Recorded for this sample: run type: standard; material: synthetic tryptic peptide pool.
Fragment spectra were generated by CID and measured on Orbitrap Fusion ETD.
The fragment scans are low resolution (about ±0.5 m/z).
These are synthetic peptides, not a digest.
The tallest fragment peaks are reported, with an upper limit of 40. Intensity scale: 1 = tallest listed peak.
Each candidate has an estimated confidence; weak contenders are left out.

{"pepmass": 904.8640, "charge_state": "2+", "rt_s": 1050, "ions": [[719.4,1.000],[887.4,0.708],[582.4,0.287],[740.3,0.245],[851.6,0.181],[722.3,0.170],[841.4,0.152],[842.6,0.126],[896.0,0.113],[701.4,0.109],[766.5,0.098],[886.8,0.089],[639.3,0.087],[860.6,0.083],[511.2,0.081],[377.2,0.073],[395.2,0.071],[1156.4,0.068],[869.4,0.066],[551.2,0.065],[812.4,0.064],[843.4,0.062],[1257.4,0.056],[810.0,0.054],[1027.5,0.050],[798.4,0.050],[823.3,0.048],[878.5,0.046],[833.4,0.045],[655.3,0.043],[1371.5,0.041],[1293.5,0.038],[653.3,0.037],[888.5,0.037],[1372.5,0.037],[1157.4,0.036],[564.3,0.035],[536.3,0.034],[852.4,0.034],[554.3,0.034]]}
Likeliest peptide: SGAAHLC(+57.02)DSQETNC(+57.02)STA
Estimated confidence: fairly high
Mods: carbamidomethylation on C7 and carbamidomethylation on C14
Theoretical neutral mass: 1807.7101 Da
Precursor error: +1.8 ppm
Cleavages seen: 7 of 16
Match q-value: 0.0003
Measured neutral mass: 1807.713 Da
Residues the ladder does not order: S1-D8, S9-Q10, S15-T16
Interpreted peaks:
  653.3 y6
  812.4 b8
  1027.5 b10 +SQ
  1156.4 b11 +E
  1257.4 b12 +T
  1371.5 b13 +N
  766.5 b14++ +C(+57.02)
  860.6 b16++ +ST
  896.0 prec-H2O++
  1157.4 b11 13C
  1372.5 b13 13C